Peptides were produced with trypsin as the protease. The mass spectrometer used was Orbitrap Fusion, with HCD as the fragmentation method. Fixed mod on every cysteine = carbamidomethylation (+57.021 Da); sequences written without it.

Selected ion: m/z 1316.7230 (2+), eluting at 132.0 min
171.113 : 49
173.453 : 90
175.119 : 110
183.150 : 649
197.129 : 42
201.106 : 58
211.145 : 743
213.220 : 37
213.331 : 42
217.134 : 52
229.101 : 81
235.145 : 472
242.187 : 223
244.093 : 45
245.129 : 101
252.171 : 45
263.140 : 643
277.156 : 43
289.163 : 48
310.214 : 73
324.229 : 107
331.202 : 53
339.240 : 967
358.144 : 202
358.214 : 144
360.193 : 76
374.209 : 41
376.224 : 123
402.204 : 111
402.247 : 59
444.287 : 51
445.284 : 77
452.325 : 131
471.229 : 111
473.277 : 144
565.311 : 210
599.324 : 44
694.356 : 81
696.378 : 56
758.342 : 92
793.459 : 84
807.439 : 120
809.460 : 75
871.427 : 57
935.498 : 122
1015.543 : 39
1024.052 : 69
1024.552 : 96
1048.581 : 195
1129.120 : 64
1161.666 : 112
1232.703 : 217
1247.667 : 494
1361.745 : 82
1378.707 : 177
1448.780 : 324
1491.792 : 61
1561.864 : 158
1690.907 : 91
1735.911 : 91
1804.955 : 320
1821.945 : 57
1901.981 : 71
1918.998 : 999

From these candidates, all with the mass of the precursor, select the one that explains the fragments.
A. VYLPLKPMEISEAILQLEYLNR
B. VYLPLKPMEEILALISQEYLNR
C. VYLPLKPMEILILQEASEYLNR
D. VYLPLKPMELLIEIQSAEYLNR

Answer: A

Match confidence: 0.99
Ions assigned:
mz,ion
175.12,y1 +R
289.16,y2 +N
402.25,y3 +L
565.31,y4 +Y
694.36,y5 +E
807.44,y6 +L
935.50,y7 +Q
1048.58,y8 +L
1161.67,y9 +I
1232.70,y10 +A
1361.75,y11 +E
1448.78,y12 +S
1561.86,y13 +I
1690.91,y14 +E
1821.95,y15 +M
1919.00,y16 +P
1024.05,y17^2 +K
1129.12,y19^2 +PL
263.14,b2 +VY
376.22,b3 +L
473.28,b4 +P
1901.98,y16-17
1015.54,y17-17^2
245.13,b2-18
358.21,b3-18
235.15,a2
445.28,a4
183.15,int. LP-28
201.11,int. PM-28
211.15,int. LP
229.10,int. PM
242.19,int. LK
277.16,int. YL
324.23,int. LPL
339.24,int. PLK
358.14,int. PME
374.21,int. YLP
452.33,int. LPLK
471.23,int. PMEI
696.38,int. PLKPME
1024.55,y17^2 iso1